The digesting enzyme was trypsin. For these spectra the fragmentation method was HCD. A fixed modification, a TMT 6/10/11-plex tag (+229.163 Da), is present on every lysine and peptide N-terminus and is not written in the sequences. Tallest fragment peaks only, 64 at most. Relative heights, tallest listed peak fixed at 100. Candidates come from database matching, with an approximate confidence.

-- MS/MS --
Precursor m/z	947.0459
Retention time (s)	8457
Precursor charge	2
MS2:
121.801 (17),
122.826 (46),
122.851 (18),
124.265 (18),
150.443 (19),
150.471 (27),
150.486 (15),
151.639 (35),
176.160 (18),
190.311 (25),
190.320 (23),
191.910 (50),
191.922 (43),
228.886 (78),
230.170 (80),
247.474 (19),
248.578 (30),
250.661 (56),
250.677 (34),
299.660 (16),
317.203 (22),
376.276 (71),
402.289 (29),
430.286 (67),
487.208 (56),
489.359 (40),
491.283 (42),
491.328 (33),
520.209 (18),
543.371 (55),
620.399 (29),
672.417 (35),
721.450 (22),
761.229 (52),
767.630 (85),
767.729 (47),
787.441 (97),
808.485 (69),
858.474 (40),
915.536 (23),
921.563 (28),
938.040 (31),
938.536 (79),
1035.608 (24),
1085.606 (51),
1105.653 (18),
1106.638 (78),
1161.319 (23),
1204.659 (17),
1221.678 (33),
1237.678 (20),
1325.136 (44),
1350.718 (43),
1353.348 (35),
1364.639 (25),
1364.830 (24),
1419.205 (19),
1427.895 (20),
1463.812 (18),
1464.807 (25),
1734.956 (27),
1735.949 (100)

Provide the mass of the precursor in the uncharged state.
Evaluating 2 × (m/z − 1.00728) gives 1892.077 Da.

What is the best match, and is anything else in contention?
SLLEDANLSTMLK
Match probability: 99%
Not ruled out: none

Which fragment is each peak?
cleaved tag (230.17), b(1) (317.20), y(1) (376.28), a(2) (402.29), b(2) (430.29), y(2) (489.36), b(3) (543.37), y(3) (620.40), b(4) (672.42), y(4) (721.45), b(5) (787.44), y(5) (808.49), b(6) (858.47), y(6) (921.56), precursor-H2O^2 (938.04), precursor-NH3^2 (938.54), y(7) (1035.61), b(8) (1085.61), y(8) (1106.64), y(9)-NH3 (1204.66), y(9) (1221.68), y(10) (1350.72), y(11) (1463.81), y(11) isotope (1464.81)

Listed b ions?
b1, b2, b3, b4, b5, b6 and b8.

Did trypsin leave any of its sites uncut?
Missed cleavages: none.

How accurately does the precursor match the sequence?
Theoretical m/z = 947.0420, thus error = +4.1 ppm.